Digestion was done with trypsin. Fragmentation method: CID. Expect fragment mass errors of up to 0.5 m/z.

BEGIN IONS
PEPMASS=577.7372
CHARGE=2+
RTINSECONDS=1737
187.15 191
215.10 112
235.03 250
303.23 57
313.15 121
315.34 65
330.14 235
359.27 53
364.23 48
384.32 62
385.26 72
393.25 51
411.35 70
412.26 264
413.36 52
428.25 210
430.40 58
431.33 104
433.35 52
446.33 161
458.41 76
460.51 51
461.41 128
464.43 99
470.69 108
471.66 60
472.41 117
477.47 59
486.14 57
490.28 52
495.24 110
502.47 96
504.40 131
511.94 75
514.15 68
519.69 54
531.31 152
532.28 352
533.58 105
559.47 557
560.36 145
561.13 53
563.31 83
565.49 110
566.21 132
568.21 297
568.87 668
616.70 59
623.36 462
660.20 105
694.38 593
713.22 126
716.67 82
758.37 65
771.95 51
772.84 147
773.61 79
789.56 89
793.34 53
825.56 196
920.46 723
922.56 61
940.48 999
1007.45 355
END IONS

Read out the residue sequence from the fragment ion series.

The precursor is at m/z 577.7372, its charge is 2+, and its neutral mass is 1153.460 Da.

y-ion series, C-terminus onward, starting at 19.018 (water plus a proton):
y2 235.03: +216.01 = a gap, perhaps D + T, or E + S
y4 495.24: +260.21 = a gap, perhaps E + M, or F + L/I, or L/I + M(+15.99), or P + Y
y5 623.36: +128.12 = K/Q
y6 694.38: +71.02 = A
y7 825.56: +131.18 = M
y8 940.48: +114.92 = D
What remains between the final y ion and the whole peptide (MH+)? 213.99 = a gap, perhaps D + V, or L/I + T

b series, N-terminal end first, starting from the mass of a proton (1.007):
b2 215.10: +214.09 = a gap, perhaps D + V, or L/I + T
b3 330.14: +115.04 = D
b5 532.28: +202.14 = a gap, perhaps A + M, or D + S, or T + T
b7 789.56: +257.28 = a gap, perhaps A + W, or C(+57.02) + P, or E + K/Q, or R + T
b8 920.46: +130.90 = M
b9 1007.45: +86.99 = S
MH+ minus water minus the last b ion: 129.01 = E

b 789.56 plus y 495.24 differs from the neutral mass plus two protons by 129.33 = E

Putting the steps together: {214.09}DMA(K/Q)EMSE. This is not a full sequence.

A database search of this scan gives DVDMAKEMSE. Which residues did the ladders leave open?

DV accounts for the 214.09 gap (calc. 214.095).
Whole peptide: calculated 1153.463 Da, measured 1153.460.

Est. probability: 99%
Ion assignments: 187.15 is a2, 215.10 is b2, 235.03 is y2, 303.23 is y5-H2O^2, 330.14 is b3, 433.35 is a4, 470.69 is y8^2, 495.24 is y4, 532.28 is b5, 568.87 is precursor-H2O^2, 623.36 is y5, 694.38 is y6, 789.56 is b7, 825.56 is y7, 920.46 is b8, 922.56 is y8-H2O, 940.48 is y8, 1007.45 is b9